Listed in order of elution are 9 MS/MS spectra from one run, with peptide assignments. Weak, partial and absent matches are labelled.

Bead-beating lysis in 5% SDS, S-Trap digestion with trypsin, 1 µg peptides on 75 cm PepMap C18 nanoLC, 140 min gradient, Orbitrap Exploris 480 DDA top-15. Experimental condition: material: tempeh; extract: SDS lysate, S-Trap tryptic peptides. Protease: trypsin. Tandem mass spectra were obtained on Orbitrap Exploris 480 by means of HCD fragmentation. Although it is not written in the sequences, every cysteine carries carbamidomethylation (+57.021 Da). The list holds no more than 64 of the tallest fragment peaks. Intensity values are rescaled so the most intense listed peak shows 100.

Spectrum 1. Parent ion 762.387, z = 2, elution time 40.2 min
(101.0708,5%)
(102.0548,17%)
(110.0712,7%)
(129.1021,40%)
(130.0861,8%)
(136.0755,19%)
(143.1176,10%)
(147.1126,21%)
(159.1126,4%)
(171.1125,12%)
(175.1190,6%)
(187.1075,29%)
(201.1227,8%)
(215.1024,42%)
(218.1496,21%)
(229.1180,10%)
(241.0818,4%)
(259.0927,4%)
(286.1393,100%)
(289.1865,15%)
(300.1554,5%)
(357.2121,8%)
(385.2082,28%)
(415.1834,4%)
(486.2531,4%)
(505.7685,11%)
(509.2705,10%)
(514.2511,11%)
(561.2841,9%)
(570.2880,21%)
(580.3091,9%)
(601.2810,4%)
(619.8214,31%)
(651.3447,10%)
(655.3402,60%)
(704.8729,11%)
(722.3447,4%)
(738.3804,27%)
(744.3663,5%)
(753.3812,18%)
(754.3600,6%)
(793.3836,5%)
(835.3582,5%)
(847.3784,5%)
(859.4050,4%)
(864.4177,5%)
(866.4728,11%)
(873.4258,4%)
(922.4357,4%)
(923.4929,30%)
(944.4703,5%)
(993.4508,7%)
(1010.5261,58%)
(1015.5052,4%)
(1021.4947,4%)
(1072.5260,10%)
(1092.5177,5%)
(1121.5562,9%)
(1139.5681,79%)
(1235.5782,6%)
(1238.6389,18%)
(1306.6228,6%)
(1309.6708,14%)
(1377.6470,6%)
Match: DVAVESGKSAAGYAAK
Confidence: secure, 99%
Other candidates: -
Molecular formula: C65H106N18O24
Fragment matches:
(101.0708,5%) unknown
(102.0548,17%) imm. E
(110.0712,7%) unknown
(129.1021,40%) y1-H2O
(130.0861,8%) y1-NH3
(136.0755,19%) imm. Y
(143.1176,10%) internal VA-CO
(147.1126,21%) y1
(159.1126,4%) unknown
(171.1125,12%) internal VA
(175.1190,6%) unknown
(187.1075,29%) a2
(201.1227,8%) y2-NH3
(215.1024,42%) b2
(218.1496,21%) y2
(229.1180,10%) internal VE
(241.0818,4%) unknown
(259.0927,4%) unknown
(286.1393,100%) b3
(289.1865,15%) y3
(300.1554,5%) internal AVE
(357.2121,8%) a4
(385.2082,28%) b4
(415.1834,4%) unknown
(486.2531,4%) a5
(505.7685,11%) y11++
(509.2705,10%) y5
(514.2511,11%) b5
(561.2841,9%) y12-H2O++
(570.2880,21%) y12++
(580.3091,9%) y6
(601.2810,4%) b6
(619.8214,31%) y13++
(651.3447,10%) y7
(655.3402,60%) y14++
(704.8729,11%) y15++
(722.3447,4%) unknown
(738.3804,27%) y8
(744.3663,5%) unknown
(753.3812,18%) prec-H2O++
(754.3600,6%) unknown
(793.3836,5%) unknown
(835.3582,5%) unknown
(847.3784,5%) unknown
(859.4050,4%) unknown
(864.4177,5%) unknown
(866.4728,11%) y9
(873.4258,4%) b9
(922.4357,4%) unknown
(923.4929,30%) y10
(944.4703,5%) b10
(993.4508,7%) unknown
(1010.5261,58%) y11
(1015.5052,4%) b11
(1021.4947,4%) unknown
(1072.5260,10%) b12
(1092.5177,5%) unknown
(1121.5562,9%) y12-H2O
(1139.5681,79%) y12
(1235.5782,6%) b13
(1238.6389,18%) y13
(1306.6228,6%) b14
(1309.6708,14%) y14
(1377.6470,6%) unknown

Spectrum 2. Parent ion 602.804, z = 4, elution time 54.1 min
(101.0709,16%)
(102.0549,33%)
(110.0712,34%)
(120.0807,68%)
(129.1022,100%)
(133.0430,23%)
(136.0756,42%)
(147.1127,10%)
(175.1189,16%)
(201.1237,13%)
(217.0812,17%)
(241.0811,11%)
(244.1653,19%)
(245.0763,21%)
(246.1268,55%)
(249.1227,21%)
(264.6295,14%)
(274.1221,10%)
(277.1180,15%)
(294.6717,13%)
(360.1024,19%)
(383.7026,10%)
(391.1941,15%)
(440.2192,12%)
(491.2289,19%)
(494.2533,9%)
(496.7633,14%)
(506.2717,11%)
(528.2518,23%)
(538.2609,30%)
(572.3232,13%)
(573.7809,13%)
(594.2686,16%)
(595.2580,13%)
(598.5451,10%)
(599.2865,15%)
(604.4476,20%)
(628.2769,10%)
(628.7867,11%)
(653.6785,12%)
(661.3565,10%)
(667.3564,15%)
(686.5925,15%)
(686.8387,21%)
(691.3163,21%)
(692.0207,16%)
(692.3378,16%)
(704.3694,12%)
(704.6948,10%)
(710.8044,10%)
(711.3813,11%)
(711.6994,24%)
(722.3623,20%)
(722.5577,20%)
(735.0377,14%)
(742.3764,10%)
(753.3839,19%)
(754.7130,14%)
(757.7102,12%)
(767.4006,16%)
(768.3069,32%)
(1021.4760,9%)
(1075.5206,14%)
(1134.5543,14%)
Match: FEAPRYEAGIKAPSSIYHSER
Confidence: probable, 90%
Other candidates: -
Molecular formula: C108H162N30O33
Fragment matches:
(101.0709,16%) unknown
(102.0549,33%) imm. E
(110.0712,34%) imm. H
(120.0807,68%) imm. F
(129.1022,100%) unknown
(133.0430,23%) unknown
(136.0756,42%) imm. Y
(147.1127,10%) unknown
(175.1189,16%) y1
(201.1237,13%) unknown
(217.0812,17%) unknown
(241.0811,11%) unknown
(244.1653,19%) unknown
(245.0763,21%) unknown
(246.1268,55%) unknown
(249.1227,21%) a2
(264.6295,14%) y4++
(274.1221,10%) unknown
(277.1180,15%) b2
(294.6717,13%) unknown
(360.1024,19%) unknown
(383.7026,10%) unknown
(391.1941,15%) y3
(440.2192,12%) unknown
(491.2289,19%) unknown
(494.2533,9%) unknown
(496.7633,14%) unknown
(506.2717,11%) unknown
(528.2518,23%) y4
(538.2609,30%) y9++
(572.3232,13%) unknown
(573.7809,13%) y10++
(594.2686,16%) unknown
(595.2580,13%) unknown
(598.5451,10%) prec-NH3++++
(599.2865,15%) unknown
(604.4476,20%) unknown
(628.2769,10%) unknown
(628.7867,11%) unknown
(653.6785,12%) unknown
(661.3565,10%) unknown
(667.3564,15%) b12++
(686.5925,15%) unknown
(686.8387,21%) unknown
(691.3163,21%) y5
(692.0207,16%) unknown
(692.3378,16%) unknown
(704.3694,12%) unknown
(704.6948,10%) unknown
(710.8044,10%) unknown
(711.3813,11%) unknown
(711.6994,24%) unknown
(722.3623,20%) unknown
(722.5577,20%) unknown
(735.0377,14%) unknown
(742.3764,10%) unknown
(753.3839,19%) unknown
(754.7130,14%) unknown
(757.7102,12%) unknown
(767.4006,16%) unknown
(768.3069,32%) unknown
(1021.4760,9%) b9
(1075.5206,14%) y9
(1134.5543,14%) b10

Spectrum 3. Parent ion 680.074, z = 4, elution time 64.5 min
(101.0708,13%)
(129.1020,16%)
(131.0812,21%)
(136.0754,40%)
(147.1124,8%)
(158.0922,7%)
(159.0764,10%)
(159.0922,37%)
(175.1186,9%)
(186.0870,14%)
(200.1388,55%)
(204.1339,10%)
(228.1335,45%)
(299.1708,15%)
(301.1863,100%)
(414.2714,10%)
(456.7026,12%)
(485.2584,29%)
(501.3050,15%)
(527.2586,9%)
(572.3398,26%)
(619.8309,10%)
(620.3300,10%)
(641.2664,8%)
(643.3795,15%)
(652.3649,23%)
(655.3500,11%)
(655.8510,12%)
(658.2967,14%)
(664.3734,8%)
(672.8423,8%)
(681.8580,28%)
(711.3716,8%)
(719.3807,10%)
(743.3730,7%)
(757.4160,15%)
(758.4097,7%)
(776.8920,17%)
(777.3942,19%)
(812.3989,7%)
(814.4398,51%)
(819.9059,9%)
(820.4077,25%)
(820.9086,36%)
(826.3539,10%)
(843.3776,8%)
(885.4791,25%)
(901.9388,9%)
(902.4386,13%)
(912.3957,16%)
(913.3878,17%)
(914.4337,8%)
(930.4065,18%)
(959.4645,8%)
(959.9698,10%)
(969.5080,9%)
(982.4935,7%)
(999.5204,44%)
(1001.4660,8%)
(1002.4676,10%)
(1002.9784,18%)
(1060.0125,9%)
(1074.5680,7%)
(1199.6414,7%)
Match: SAWEQISNYSDQATQGVKEKYER
Confidence: uncertain, 60%
Other candidates: -
Fragment matches:
(101.0708,13%) imm. Q
(129.1020,16%) unknown
(131.0812,21%) a2
(136.0754,40%) imm. Y
(147.1124,8%) unknown
(158.0922,7%) y1-NH3
(159.0764,10%) b2
(159.0922,37%) imm. W
(175.1186,9%) y1
(186.0870,14%) unknown
(200.1388,55%) unknown
(204.1339,10%) unknown
(228.1335,45%) unknown
(299.1708,15%) unknown
(301.1863,100%) unknown
(414.2714,10%) unknown
(456.7026,12%) unknown
(485.2584,29%) unknown
(501.3050,15%) unknown
(527.2586,9%) unknown
(572.3398,26%) unknown
(619.8309,10%) unknown
(620.3300,10%) unknown
(641.2664,8%) unknown
(643.3795,15%) unknown
(652.3649,23%) unknown
(655.3500,11%) unknown
(655.8510,12%) unknown
(658.2967,14%) unknown
(664.3734,8%) unknown
(672.8423,8%) unknown
(681.8580,28%) unknown
(711.3716,8%) unknown
(719.3807,10%) unknown
(743.3730,7%) unknown
(757.4160,15%) unknown
(758.4097,7%) unknown
(776.8920,17%) unknown
(777.3942,19%) unknown
(812.3989,7%) unknown
(814.4398,51%) unknown
(819.9059,9%) y14++
(820.4077,25%) unknown
(820.9086,36%) unknown
(826.3539,10%) unknown
(843.3776,8%) unknown
(885.4791,25%) unknown
(901.9388,9%) unknown
(902.4386,13%) unknown
(912.3957,16%) unknown
(913.3878,17%) unknown
(914.4337,8%) unknown
(930.4065,18%) unknown
(959.4645,8%) unknown
(959.9698,10%) unknown
(969.5080,9%) unknown
(982.4935,7%) unknown
(999.5204,44%) unknown
(1001.4660,8%) unknown
(1002.4676,10%) unknown
(1002.9784,18%) unknown
(1060.0125,9%) unknown
(1074.5680,7%) unknown
(1199.6414,7%) unknown

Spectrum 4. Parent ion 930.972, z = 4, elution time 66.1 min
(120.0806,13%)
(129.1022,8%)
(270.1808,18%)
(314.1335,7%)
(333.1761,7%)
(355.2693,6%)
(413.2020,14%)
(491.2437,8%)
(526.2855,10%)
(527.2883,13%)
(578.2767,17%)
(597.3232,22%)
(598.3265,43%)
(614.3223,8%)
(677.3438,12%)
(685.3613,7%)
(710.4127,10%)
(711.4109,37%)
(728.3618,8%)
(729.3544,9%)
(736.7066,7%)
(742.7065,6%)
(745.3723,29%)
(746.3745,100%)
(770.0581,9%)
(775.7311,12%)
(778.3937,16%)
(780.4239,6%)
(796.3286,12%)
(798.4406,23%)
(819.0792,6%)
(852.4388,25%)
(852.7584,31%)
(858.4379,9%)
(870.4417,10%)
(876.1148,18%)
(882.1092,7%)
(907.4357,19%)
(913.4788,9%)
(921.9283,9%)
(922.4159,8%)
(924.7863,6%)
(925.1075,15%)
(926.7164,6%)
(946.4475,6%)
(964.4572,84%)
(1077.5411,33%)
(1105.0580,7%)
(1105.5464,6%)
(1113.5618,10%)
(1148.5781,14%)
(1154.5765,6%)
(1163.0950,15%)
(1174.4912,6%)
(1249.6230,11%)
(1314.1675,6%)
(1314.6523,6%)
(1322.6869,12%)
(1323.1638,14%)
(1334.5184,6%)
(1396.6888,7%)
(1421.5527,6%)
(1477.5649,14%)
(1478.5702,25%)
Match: QYAQKPKPSEGNPQKEGTGSIVFTAIGETVSSAGEK
Confidence: probable, 90%
Other candidates: -
Molecular formula: C161H258N44O57
Fragment matches:
(120.0806,13%) imm. F
(129.1022,8%) y1-H2O
(270.1808,18%) unknown
(314.1335,7%) internal PSE
(333.1761,7%) y3
(355.2693,6%) unknown
(413.2020,14%) unknown
(491.2437,8%) y5
(526.2855,10%) unknown
(527.2883,13%) unknown
(578.2767,17%) y6
(597.3232,22%) unknown
(598.3265,43%) unknown
(614.3223,8%) unknown
(677.3438,12%) y7
(685.3613,7%) unknown
(710.4127,10%) unknown
(711.4109,37%) unknown
(728.3618,8%) unknown
(729.3544,9%) unknown
(736.7066,7%) unknown
(742.7065,6%) b21+++
(745.3723,29%) unknown
(746.3745,100%) unknown
(770.0581,9%) unknown
(775.7311,12%) b22+++
(778.3937,16%) y8
(780.4239,6%) unknown
(796.3286,12%) unknown
(798.4406,23%) unknown
(819.0792,6%) unknown
(852.4388,25%) unknown
(852.7584,31%) unknown
(858.4379,9%) b24+++
(870.4417,10%) unknown
(876.1148,18%) unknown
(882.1092,7%) b25+++
(907.4357,19%) y9
(913.4788,9%) unknown
(921.9283,9%) unknown
(922.4159,8%) unknown
(924.7863,6%) unknown
(925.1075,15%) unknown
(926.7164,6%) prec-NH3++++
(946.4475,6%) y10-H2O
(964.4572,84%) y10
(1077.5411,33%) y11
(1105.0580,7%) unknown
(1105.5464,6%) unknown
(1113.5618,10%) b21++
(1148.5781,14%) y12
(1154.5765,6%) b22-NH3++
(1163.0950,15%) b22++
(1174.4912,6%) unknown
(1249.6230,11%) y13
(1314.1675,6%) b25-NH3++
(1314.6523,6%) unknown
(1322.6869,12%) unknown
(1323.1638,14%) unknown
(1334.5184,6%) unknown
(1396.6888,7%) y14
(1421.5527,6%) unknown
(1477.5649,14%) unknown
(1478.5702,25%) unknown

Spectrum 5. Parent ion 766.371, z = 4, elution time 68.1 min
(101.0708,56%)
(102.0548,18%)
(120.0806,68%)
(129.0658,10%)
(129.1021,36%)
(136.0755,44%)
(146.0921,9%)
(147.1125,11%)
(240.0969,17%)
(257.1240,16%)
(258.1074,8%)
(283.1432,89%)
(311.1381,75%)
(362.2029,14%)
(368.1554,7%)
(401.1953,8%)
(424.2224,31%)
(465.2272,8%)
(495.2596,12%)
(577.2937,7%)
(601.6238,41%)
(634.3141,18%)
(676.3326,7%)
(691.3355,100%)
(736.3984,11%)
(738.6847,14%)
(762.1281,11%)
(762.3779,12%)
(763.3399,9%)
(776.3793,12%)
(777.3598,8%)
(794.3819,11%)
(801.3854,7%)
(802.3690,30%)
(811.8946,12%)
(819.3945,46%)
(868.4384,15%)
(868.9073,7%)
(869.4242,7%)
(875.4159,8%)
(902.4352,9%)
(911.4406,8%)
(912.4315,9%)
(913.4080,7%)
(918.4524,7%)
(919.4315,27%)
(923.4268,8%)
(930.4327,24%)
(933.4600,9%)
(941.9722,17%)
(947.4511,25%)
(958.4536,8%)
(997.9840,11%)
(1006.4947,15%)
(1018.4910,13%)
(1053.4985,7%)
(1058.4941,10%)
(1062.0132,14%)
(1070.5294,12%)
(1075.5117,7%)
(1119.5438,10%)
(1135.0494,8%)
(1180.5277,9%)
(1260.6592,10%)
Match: FYLAGNQEQEFLKYQQQQQGGSQSQK
Confidence: secure, 99%
Other candidates: -
Molecular formula: C134H200N38O45
Fragment matches:
(101.0708,56%) imm. Q
(102.0548,18%) imm. E
(120.0806,68%) imm. F
(129.0658,10%) internal AG
(129.1021,36%) y1-H2O
(136.0755,44%) imm. Y
(146.0921,9%) unknown
(147.1125,11%) y1
(240.0969,17%) internal QE-H2O
(257.1240,16%) internal QQ
(258.1074,8%) internal QE
(283.1432,89%) a2
(311.1381,75%) b2
(362.2029,14%) y3
(368.1554,7%) unknown
(401.1953,8%) y8-H2O++
(424.2224,31%) b3
(465.2272,8%) y9-H2O++
(495.2596,12%) b4
(577.2937,7%) y5
(601.6238,41%) unknown
(634.3141,18%) y6
(676.3326,7%) unknown
(691.3355,100%) y7
(736.3984,11%) unknown
(738.6847,14%) unknown
(762.1281,11%) unknown
(762.3779,12%) unknown
(763.3399,9%) unknown
(776.3793,12%) unknown
(777.3598,8%) b7-NH3
(794.3819,11%) b7
(801.3854,7%) y8-H2O
(802.3690,30%) y8-NH3
(811.8946,12%) y14++
(819.3945,46%) y8
(868.4384,15%) y15++
(868.9073,7%) unknown
(869.4242,7%) unknown
(875.4159,8%) unknown
(902.4352,9%) unknown
(911.4406,8%) unknown
(912.4315,9%) unknown
(913.4080,7%) unknown
(918.4524,7%) unknown
(919.4315,27%) unknown
(923.4268,8%) b8
(930.4327,24%) y9-NH3
(933.4600,9%) y16-NH3++
(941.9722,17%) y16++
(947.4511,25%) y9
(958.4536,8%) unknown
(997.9840,11%) y17-NH3++
(1006.4947,15%) y17++
(1018.4910,13%) unknown
(1053.4985,7%) unknown
(1058.4941,10%) unknown
(1062.0132,14%) y18-NH3++
(1070.5294,12%) y18++
(1075.5117,7%) y10
(1119.5438,10%) unknown
(1135.0494,8%) y19++
(1180.5277,9%) b10
(1260.6592,10%) unknown

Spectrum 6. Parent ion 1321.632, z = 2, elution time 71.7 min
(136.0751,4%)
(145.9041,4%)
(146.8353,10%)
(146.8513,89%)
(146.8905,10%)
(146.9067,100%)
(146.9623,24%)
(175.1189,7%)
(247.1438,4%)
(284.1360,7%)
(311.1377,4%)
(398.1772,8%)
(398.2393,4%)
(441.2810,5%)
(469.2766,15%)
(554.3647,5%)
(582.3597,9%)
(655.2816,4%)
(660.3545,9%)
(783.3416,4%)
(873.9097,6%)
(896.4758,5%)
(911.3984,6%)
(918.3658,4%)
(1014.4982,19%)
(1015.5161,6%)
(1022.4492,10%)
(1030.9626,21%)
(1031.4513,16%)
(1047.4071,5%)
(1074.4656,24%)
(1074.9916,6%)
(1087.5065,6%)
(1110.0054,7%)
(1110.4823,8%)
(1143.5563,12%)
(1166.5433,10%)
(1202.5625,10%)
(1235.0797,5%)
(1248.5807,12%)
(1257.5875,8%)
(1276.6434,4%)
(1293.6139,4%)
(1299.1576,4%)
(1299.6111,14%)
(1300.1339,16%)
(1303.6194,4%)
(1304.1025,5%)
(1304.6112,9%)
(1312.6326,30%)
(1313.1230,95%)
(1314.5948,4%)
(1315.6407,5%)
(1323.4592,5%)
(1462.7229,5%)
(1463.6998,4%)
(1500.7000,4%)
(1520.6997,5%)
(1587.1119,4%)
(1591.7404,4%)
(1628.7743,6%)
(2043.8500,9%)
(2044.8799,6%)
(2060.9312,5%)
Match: GALGVAIPGCPETFEEPQEQSNRR
Confidence: probable, 90%
Other candidates: -
Molecular formula: C111H176N34O39S
Fragment matches:
(136.0751,4%) unknown
(145.9041,4%) unknown
(146.8353,10%) unknown
(146.8513,89%) unknown
(146.8905,10%) unknown
(146.9067,100%) unknown
(146.9623,24%) unknown
(175.1189,7%) y1
(247.1438,4%) unknown
(284.1360,7%) unknown
(311.1377,4%) unknown
(398.1772,8%) unknown
(398.2393,4%) b5
(441.2810,5%) a6
(469.2766,15%) b6
(554.3647,5%) a7
(582.3597,9%) b7
(655.2816,4%) unknown
(660.3545,9%) y5
(783.3416,4%) unknown
(873.9097,6%) y14++
(896.4758,5%) b10
(911.3984,6%) unknown
(918.3658,4%) unknown
(1014.4982,19%) y8
(1015.5161,6%) unknown
(1022.4492,10%) y17-NH3++
(1030.9626,21%) y17++
(1031.4513,16%) unknown
(1047.4071,5%) unknown
(1074.4656,24%) unknown
(1074.9916,6%) unknown
(1087.5065,6%) y18++
(1110.0054,7%) unknown
(1110.4823,8%) unknown
(1143.5563,12%) y9
(1166.5433,10%) unknown
(1202.5625,10%) unknown
(1235.0797,5%) unknown
(1248.5807,12%) y22-H2O++
(1257.5875,8%) y22++
(1276.6434,4%) unknown
(1293.6139,4%) unknown
(1299.1576,4%) unknown
(1299.6111,14%) unknown
(1300.1339,16%) unknown
(1303.6194,4%) unknown
(1304.1025,5%) unknown
(1304.6112,9%) unknown
(1312.6326,30%) prec-H2O++
(1313.1230,95%) prec-NH3++
(1314.5948,4%) unknown
(1315.6407,5%) unknown
(1323.4592,5%) unknown
(1462.7229,5%) unknown
(1463.6998,4%) unknown
(1500.7000,4%) unknown
(1520.6997,5%) y12
(1587.1119,4%) unknown
(1591.7404,4%) unknown
(1628.7743,6%) b16
(2043.8500,9%) y17-NH3
(2044.8799,6%) unknown
(2060.9312,5%) y17

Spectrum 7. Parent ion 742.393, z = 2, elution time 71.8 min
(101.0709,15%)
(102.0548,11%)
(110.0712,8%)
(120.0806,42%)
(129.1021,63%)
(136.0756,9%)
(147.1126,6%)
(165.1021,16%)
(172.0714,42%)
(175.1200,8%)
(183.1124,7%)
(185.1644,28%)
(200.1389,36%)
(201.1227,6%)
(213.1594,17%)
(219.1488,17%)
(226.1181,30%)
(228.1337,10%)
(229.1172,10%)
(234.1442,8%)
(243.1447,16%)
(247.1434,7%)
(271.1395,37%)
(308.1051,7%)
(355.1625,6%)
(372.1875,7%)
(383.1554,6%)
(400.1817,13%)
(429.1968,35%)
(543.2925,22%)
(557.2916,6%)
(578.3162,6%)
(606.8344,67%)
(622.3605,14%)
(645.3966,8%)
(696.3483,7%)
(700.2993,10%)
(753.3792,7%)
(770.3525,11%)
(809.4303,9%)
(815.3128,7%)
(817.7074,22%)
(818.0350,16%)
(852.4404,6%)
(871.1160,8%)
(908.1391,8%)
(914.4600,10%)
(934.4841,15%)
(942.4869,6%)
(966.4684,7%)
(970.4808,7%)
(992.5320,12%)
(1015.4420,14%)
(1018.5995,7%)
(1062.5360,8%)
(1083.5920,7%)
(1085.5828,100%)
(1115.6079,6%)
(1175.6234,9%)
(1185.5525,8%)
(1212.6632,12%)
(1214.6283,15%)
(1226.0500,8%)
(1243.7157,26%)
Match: GNVQPDEVLQAVSK
Confidence: probable, 90%
Other candidates: -
Molecular formula: C63H106N18O23
Fragment matches:
(101.0709,15%) imm. Q
(102.0548,11%) imm. E
(110.0712,8%) unknown
(120.0806,42%) unknown
(129.1021,63%) y1-H2O
(136.0756,9%) unknown
(147.1126,6%) y1
(165.1021,16%) unknown
(172.0714,42%) b2
(175.1200,8%) unknown
(183.1124,7%) unknown
(185.1644,28%) unknown
(200.1389,36%) unknown
(201.1227,6%) unknown
(213.1594,17%) unknown
(219.1488,17%) unknown
(226.1181,30%) unknown
(228.1337,10%) unknown
(229.1172,10%) unknown
(234.1442,8%) y2
(243.1447,16%) a3
(247.1434,7%) unknown
(271.1395,37%) b3
(308.1051,7%) unknown
(355.1625,6%) unknown
(372.1875,7%) unknown
(383.1554,6%) unknown
(400.1817,13%) unknown
(429.1968,35%) unknown
(543.2925,22%) y10++
(557.2916,6%) unknown
(578.3162,6%) unknown
(606.8344,67%) unknown
(622.3605,14%) unknown
(645.3966,8%) y6
(696.3483,7%) unknown
(700.2993,10%) unknown
(753.3792,7%) unknown
(770.3525,11%) unknown
(809.4303,9%) unknown
(815.3128,7%) unknown
(817.7074,22%) unknown
(818.0350,16%) unknown
(852.4404,6%) unknown
(871.1160,8%) unknown
(908.1391,8%) unknown
(914.4600,10%) unknown
(934.4841,15%) unknown
(942.4869,6%) unknown
(966.4684,7%) unknown
(970.4808,7%) unknown
(992.5320,12%) unknown
(1015.4420,14%) unknown
(1018.5995,7%) unknown
(1062.5360,8%) unknown
(1083.5920,7%) unknown
(1085.5828,100%) y10
(1115.6079,6%) unknown
(1175.6234,9%) unknown
(1185.5525,8%) unknown
(1212.6632,12%) unknown
(1214.6283,15%) unknown
(1226.0500,8%) unknown
(1243.7157,26%) unknown

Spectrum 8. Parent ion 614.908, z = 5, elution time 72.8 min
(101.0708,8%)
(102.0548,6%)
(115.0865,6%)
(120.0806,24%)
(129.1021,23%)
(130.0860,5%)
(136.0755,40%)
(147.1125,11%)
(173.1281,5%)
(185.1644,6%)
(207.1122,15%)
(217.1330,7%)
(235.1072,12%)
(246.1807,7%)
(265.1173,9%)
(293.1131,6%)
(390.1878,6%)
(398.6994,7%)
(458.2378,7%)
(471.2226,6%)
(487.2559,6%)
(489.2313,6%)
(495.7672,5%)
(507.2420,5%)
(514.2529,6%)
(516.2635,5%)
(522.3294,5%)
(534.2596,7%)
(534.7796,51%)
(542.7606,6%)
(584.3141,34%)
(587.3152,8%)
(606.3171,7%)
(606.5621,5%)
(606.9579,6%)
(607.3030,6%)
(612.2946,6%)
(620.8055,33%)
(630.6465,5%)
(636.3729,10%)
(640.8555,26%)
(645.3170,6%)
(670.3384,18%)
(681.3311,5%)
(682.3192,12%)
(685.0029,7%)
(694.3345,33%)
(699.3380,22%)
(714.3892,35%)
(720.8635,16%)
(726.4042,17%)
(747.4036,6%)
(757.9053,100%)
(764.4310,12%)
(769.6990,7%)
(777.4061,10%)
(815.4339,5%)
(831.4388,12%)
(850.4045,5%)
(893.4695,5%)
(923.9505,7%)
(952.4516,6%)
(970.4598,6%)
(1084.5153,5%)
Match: YAAGVKDMLDRHFKGEDFPEQNYIVK
Confidence: probable, 90%
Other candidates: -
Molecular formula: C139H208N36O41S
Fragment matches:
(101.0708,8%) imm. Q
(102.0548,6%) imm. E
(115.0865,6%) unknown
(120.0806,24%) imm. F
(129.1021,23%) y1-H2O
(130.0860,5%) y1-NH3
(136.0755,40%) imm. Y
(147.1125,11%) y1
(173.1281,5%) unknown
(185.1644,6%) unknown
(207.1122,15%) a2
(217.1330,7%) unknown
(235.1072,12%) b2
(246.1807,7%) y2
(265.1173,9%) unknown
(293.1131,6%) unknown
(390.1878,6%) unknown
(398.6994,7%) unknown
(458.2378,7%) unknown
(471.2226,6%) unknown
(487.2559,6%) y8-NH3++
(489.2313,6%) unknown
(495.7672,5%) y8++
(507.2420,5%) unknown
(514.2529,6%) unknown
(516.2635,5%) unknown
(522.3294,5%) y4
(534.2596,7%) unknown
(534.7796,51%) unknown
(542.7606,6%) unknown
(584.3141,34%) unknown
(587.3152,8%) unknown
(606.3171,7%) unknown
(606.5621,5%) unknown
(606.9579,6%) unknown
(607.3030,6%) unknown
(612.2946,6%) unknown
(620.8055,33%) unknown
(630.6465,5%) unknown
(636.3729,10%) y5
(640.8555,26%) unknown
(645.3170,6%) b17+++
(670.3384,18%) b12-H2O++
(681.3311,5%) unknown
(682.3192,12%) y11-H2O++
(685.0029,7%) unknown
(694.3345,33%) b18+++
(699.3380,22%) unknown
(714.3892,35%) unknown
(720.8635,16%) unknown
(726.4042,17%) unknown
(747.4036,6%) y6-NH3
(757.9053,100%) unknown
(764.4310,12%) y6
(769.6990,7%) b20+++
(777.4061,10%) unknown
(815.4339,5%) unknown
(831.4388,12%) unknown
(850.4045,5%) b22+++
(893.4695,5%) y7
(923.9505,7%) unknown
(952.4516,6%) unknown
(970.4598,6%) unknown
(1084.5153,5%) unknown

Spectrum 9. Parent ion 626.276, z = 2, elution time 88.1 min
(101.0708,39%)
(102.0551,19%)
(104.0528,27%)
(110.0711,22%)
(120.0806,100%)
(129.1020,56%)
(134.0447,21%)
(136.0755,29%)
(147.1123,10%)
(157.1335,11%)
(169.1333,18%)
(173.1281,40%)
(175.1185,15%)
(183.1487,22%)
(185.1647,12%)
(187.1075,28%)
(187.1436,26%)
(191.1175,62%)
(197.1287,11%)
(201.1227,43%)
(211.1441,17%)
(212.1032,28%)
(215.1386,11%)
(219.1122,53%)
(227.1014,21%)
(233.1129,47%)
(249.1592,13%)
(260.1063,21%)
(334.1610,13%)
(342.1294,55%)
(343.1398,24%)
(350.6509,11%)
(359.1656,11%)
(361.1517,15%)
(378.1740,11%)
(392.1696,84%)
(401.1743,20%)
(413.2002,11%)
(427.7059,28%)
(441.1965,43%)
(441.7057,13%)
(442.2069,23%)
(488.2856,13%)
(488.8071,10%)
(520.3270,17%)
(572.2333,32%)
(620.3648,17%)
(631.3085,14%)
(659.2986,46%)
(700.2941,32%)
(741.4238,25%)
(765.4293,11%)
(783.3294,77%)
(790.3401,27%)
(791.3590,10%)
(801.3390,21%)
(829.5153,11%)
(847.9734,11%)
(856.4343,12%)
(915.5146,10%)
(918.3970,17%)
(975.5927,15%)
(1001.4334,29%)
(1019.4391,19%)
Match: FAPEDVMQTVD
Confidence: probable, 90%
Other candidates: -
Molecular formula: C54H82N12O20S
Fragment matches:
(101.0708,39%) imm. Q
(102.0551,19%) imm. E
(104.0528,27%) imm. M
(110.0711,22%) unknown
(120.0806,100%) imm. F
(129.1020,56%) unknown
(134.0447,21%) y1
(136.0755,29%) unknown
(147.1123,10%) unknown
(157.1335,11%) unknown
(169.1333,18%) unknown
(173.1281,40%) unknown
(175.1185,15%) unknown
(183.1487,22%) unknown
(185.1647,12%) unknown
(187.1075,28%) unknown
(187.1436,26%) unknown
(191.1175,62%) a2
(197.1287,11%) unknown
(201.1227,43%) unknown
(211.1441,17%) unknown
(212.1032,28%) unknown
(215.1386,11%) unknown
(219.1122,53%) b2
(227.1014,21%) unknown
(233.1129,47%) y2
(249.1592,13%) unknown
(260.1063,21%) unknown
(334.1610,13%) y3
(342.1294,55%) internal PED
(343.1398,24%) internal MQT-H2O
(350.6509,11%) unknown
(359.1656,11%) unknown
(361.1517,15%) internal MQT
(378.1740,11%) unknown
(392.1696,84%) unknown
(401.1743,20%) unknown
(413.2002,11%) unknown
(427.7059,28%) unknown
(441.1965,43%) internal PEDV
(441.7057,13%) unknown
(442.2069,23%) unknown
(488.2856,13%) unknown
(488.8071,10%) unknown
(520.3270,17%) unknown
(572.2333,32%) internal PEDVM
(620.3648,17%) unknown
(631.3085,14%) a6
(659.2986,46%) b6
(700.2941,32%) internal PEDVMQ
(741.4238,25%) unknown
(765.4293,11%) unknown
(783.3294,77%) unknown
(790.3401,27%) b7
(791.3590,10%) unknown
(801.3390,21%) unknown
(829.5153,11%) unknown
(847.9734,11%) unknown
(856.4343,12%) unknown
(915.5146,10%) unknown
(918.3970,17%) b8
(975.5927,15%) unknown
(1001.4334,29%) b9-H2O
(1019.4391,19%) b9